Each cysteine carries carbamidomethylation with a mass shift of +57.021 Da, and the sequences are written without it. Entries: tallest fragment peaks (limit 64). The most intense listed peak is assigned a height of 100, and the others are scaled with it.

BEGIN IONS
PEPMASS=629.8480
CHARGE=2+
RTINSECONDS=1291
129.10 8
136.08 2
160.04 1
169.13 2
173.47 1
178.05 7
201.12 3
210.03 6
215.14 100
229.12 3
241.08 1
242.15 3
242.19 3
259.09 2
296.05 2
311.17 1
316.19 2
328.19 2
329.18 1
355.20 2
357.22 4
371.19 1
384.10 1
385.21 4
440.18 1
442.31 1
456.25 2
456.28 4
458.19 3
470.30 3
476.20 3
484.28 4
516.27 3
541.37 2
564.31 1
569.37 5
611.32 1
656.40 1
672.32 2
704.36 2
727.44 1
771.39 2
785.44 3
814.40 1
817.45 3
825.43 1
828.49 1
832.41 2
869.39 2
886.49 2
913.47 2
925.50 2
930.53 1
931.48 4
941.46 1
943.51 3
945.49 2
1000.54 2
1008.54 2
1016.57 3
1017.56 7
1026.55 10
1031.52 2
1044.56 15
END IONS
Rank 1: IKDIVSETGTPV
Confidence: confident, 99%
Modifications: none | Formula: C55H95N13O20 | Calculated mass: 1257.6816 Da | Mass error: -0.1 ppm | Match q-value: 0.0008 | Source protein: Diaminopimelate decarboxylase (lysa, Q1Q5N0) | Protein positions: 18-29 | Organism: Kuenenia stuttgartiensis
Peak identities: 201.12 is int(DI-CO); 215.14 is y(2); 229.12 is int(DI); 242.19 is b(2); 316.19 is y(3); 328.19 is int(DIV); 355.20 is y(4)-H2O; 357.22 is b(3); 442.31 is a(4); 456.25 is y(5)-H2O; 456.28 is int(KDIV); 470.30 is b(4); 541.37 is a(5); 564.31 is y(11)-H2O^2; 569.37 is b(5); 656.40 is b(6); 672.32 is y(7)-H2O; 771.39 is y(8)-H2O; 785.44 is b(7); 886.49 is b(8); 925.50 is b(9)-H2O; 943.51 is b(9); 1016.57 is a(10); 1026.55 is b(10)-H2O; 1044.56 is b(10)

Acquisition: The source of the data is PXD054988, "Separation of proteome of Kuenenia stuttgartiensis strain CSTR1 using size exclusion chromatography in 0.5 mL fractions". The analysed material came from Candidatus Kuenenia stuttgartensis. Cell extract of the anammox bacterium Kuenenia stuttgartiensis strain CSTR1 was separated by size exclusion chromatography into 0.5 mL fractions. Each fraction and the crude extract were analysed by shotgun proteomics to map protein elution profiles. The sample: run type: fraction series; strain: CSTR1; material: cell extract; extract: size exclusion fraction F17 (0.5 mL); fraction: F17. Proteins were cut into peptides with trypsin. Fragmentation: HCD; instrument: Orbitrap Fusion.